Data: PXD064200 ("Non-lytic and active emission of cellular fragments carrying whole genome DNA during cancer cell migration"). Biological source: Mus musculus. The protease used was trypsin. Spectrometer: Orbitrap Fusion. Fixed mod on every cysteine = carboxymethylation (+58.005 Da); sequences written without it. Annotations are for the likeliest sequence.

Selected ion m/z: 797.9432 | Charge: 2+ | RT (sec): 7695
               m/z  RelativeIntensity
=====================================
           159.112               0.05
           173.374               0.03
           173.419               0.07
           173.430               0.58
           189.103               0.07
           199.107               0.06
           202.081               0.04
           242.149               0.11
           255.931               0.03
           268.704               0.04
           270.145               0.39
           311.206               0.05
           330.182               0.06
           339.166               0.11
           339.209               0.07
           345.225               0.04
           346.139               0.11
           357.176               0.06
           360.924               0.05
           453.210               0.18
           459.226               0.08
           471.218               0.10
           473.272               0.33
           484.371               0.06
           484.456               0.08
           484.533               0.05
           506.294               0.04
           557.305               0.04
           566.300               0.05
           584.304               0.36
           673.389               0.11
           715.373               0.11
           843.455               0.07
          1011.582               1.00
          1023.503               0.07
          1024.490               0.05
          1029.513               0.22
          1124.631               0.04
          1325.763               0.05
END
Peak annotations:
| m/z | ion |
|---|---|
| 473.272 | y5 |
| 673.389 | y7 +SL |
| 1011.582 | y11 |
| 506.294 | y11²⁺ |
| 199.107 | b2 +[Formyl]-LG |
| 270.145 | b3 +A |
| 357.176 | b4 +S |
| 471.218 | b5 +N |
| 584.304 | b6 +L |
| 339.166 | b4-H2O |
| 453.210 | b5-H2O |
| 566.300 | b6-H2O |
| 242.149 | a3 |
| 202.081 | int(SN) |
Leading candidate: [Formyl]-LGASNLPAGISLPASAK
Conf.: 0.40
Alternatives: other (confidence 0.60)
Observed mass: 1593.872 Da